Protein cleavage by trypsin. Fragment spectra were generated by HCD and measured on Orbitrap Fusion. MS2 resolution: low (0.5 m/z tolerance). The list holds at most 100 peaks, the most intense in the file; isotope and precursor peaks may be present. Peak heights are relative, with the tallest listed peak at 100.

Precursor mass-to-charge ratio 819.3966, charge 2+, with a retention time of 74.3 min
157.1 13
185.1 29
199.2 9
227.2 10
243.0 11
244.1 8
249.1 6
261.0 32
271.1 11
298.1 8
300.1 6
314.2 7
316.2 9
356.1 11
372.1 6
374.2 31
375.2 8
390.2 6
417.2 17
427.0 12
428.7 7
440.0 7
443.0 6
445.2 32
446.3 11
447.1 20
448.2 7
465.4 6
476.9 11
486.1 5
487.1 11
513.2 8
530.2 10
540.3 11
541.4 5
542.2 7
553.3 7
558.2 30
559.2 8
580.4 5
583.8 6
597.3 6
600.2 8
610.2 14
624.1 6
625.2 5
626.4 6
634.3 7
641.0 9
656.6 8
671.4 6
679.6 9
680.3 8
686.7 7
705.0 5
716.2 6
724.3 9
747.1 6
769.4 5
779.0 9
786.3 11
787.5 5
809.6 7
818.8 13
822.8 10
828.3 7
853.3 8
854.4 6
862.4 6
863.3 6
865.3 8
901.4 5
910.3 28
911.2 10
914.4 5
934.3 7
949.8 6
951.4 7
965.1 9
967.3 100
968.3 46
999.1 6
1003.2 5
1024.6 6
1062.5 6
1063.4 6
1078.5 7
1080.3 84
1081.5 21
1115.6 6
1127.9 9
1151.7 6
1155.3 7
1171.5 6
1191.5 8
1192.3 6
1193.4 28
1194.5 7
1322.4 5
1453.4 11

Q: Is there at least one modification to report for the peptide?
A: The answer is no.

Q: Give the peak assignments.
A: a2 at 157.1 | b2 at 185.1 | y2-H2O at 243.0 | y2 at 261.0 | b3-H2O at 298.1 | b3 at 316.2 | y3-H2O at 372.1 | y3 at 390.2 | y7++ or b4-H2O at 427.0 | b4 at 445.2 | b4 iso1 at 446.3 | y4 at 447.1 | y4 iso1 at 448.2 | a5 at 530.2 | b5 at 558.2 | b5 iso1 at 559.2 | y11++ at 597.3 | y5 at 610.2 | b6 at 671.4 | y6 at 724.3 | y7 at 853.3 | y8 at 910.3 | y8 iso1 at 911.2 | b9 at 914.4 | y9 at 967.3 | y9 iso1 at 968.3 | y10-H2O at 1062.5 | y10 at 1080.3 | y10 iso1 at 1081.5 | b11 at 1191.5 | b11 iso1 at 1192.3 | y11 at 1193.4 | y11 iso1 at 1194.5 | y13 at 1453.4

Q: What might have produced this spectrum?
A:
1) AIMELLGGENYGENK (prob. 0.99)